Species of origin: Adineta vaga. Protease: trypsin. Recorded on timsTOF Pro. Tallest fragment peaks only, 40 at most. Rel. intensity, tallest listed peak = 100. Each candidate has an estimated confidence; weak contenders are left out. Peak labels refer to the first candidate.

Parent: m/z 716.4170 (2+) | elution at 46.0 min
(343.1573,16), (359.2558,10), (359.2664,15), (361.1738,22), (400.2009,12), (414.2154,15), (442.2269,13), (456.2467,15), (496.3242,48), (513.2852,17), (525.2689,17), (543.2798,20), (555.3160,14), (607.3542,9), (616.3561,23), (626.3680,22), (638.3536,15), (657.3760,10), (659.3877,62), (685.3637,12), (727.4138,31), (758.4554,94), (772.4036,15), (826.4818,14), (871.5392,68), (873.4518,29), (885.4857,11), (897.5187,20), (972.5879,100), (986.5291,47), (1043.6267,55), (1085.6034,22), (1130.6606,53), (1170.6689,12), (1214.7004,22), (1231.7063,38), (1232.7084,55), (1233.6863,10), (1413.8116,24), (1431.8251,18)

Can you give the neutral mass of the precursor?
Subtract 1.00728 from the m/z and multiply the result by 2: 1430.819 Da.

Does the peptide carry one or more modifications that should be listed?
Negative.

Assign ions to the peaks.
y3 +LVK 359.2664, y4 +H 496.3242, y5 +Y 659.3877, y6 +V 758.4554, y7 +I 871.5392, y8 +T 972.5879, y9 +A 1043.6267, y10 +S 1130.6606, y11 +T 1231.7063, y11(2+) 616.3561, y11-H2O(2+) 607.3542, y12-NH3(2+) 657.3760, b5-H2O 442.2269, b6-H2O 543.2798, prec 1431.8251, internal-TSAT 361.1738, internal-VYH 400.2009, internal-YHL 414.2154, internal-IVYH 513.2852, y11 13C 1232.7084

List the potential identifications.
TVTSATIVYHLVK
Estimated confidence: firm

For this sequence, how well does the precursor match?
The expected m/z is 716.4139, making the error +4.3 ppm.